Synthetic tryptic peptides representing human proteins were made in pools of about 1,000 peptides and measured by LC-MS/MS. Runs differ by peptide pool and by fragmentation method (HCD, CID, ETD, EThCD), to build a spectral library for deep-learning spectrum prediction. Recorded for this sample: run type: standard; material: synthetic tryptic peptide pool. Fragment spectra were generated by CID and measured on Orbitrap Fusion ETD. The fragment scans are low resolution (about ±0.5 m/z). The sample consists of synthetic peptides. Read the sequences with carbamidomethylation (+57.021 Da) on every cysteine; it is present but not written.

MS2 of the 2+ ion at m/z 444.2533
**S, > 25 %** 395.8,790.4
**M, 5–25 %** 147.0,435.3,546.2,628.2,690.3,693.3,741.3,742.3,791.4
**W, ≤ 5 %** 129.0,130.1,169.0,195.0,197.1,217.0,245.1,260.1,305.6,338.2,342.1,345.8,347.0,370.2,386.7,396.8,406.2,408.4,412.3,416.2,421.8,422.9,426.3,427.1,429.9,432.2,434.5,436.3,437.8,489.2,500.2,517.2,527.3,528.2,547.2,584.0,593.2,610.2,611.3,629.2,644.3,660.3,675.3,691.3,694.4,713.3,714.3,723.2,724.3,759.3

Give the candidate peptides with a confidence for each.
1. PPFGTQIK | 0.99

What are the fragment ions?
[(147.0, "y1"), (260.1, "y2"), (245.1, "y4^2+"), (546.2, "y5"), (693.3, "y6"), (790.4, "y7"), (395.8, "y7^2+"), (195.0, "b2"), (342.1, "b3"), (628.2, "b6"), (741.3, "b7"), (130.1, "y1-NH3"), (723.2, "b7-H2O"), (713.3, "a7"), (435.3, "p-H2O^2+"), (547.2, "y5 isotope"), (629.2, "b6 isotope"), (694.4, "y6 isotope"), (742.3, "b7 isotope"), (791.4, "y7 isotope")]

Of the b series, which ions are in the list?
b2, b3, b6 and b7.